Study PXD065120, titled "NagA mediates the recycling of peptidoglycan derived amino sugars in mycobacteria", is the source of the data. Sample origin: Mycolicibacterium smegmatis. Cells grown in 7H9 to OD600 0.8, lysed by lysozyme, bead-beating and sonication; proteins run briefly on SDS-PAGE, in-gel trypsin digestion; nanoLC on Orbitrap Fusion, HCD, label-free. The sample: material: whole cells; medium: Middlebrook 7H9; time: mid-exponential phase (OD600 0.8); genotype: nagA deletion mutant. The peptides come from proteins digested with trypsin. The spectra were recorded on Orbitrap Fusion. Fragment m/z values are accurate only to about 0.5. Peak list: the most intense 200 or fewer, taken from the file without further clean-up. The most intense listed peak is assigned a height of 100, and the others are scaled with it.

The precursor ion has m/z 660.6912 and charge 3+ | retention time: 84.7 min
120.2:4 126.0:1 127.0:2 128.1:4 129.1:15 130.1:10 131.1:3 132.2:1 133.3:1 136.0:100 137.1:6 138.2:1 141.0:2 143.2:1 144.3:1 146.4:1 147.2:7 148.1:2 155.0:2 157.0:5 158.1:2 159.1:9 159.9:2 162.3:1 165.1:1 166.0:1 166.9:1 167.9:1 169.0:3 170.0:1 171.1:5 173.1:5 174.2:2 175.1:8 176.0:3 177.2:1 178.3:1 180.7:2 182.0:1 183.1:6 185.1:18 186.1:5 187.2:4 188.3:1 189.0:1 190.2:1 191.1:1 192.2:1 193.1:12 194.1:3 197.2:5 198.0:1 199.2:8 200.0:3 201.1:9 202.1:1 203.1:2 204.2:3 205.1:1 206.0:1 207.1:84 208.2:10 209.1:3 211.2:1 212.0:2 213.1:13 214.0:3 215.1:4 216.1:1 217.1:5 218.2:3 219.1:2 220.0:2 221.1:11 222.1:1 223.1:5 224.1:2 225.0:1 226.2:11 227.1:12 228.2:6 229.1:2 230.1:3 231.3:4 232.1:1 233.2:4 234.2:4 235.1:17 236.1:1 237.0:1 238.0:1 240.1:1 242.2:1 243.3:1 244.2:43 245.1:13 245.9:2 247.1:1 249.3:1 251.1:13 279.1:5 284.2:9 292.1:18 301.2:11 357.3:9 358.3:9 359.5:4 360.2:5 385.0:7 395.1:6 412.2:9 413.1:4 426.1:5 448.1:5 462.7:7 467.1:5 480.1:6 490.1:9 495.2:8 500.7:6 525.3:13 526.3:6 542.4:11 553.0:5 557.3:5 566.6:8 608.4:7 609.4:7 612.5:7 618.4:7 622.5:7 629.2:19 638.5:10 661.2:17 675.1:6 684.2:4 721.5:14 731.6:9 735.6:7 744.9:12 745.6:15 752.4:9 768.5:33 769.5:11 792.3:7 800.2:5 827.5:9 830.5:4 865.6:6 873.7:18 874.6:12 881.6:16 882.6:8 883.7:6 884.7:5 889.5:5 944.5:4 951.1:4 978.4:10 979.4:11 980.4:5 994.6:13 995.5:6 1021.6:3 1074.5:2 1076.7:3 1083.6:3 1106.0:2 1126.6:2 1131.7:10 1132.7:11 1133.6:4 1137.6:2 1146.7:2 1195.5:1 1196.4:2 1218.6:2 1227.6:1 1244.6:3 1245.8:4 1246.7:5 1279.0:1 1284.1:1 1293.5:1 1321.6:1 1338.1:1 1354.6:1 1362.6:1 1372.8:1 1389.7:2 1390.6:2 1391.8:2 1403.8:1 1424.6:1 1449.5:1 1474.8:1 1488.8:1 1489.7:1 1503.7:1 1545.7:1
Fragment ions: 147.2 [y(1)], 244.2 [y(2)], 357.3 [y(3)], 542.4 [y(5)], 768.5 [y(7)], 881.6 [y(8)], 994.6 [y(9)], 1131.7 [y(10)], 744.9 [y(13)++], 873.7 [y(16)++], 235.1 [b(2)], 292.1 [b(3)], 129.1 [y(1)-H2O], 226.2 [y(2)-H2O], 227.1 [y(2)-NH3], 525.3 [y(5)-NH3], 217.1 [b(2)-H2O], 207.1 [a(2)], 120.2 [immonium F], 136.0 [immonium Y], 526.3 [y(5)-NH3 isotope], 769.5 [y(7) isotope], 882.6 [y(8) isotope], 995.5 [y(9) isotope]
Candidates:
1. AYGAEPFIHLLPEGQLPK | 99%
PTMs: none
Molecular formula: C94H142N22O25
Theoretical neutral mass: 1979.0516 Da
Precursor mass error: +0.1 ppm
Protein match: N-acetyl-gamma-glutamyl-phosphate reductase (argC, I7GAG8)
Neutral mass: 1979.052 Da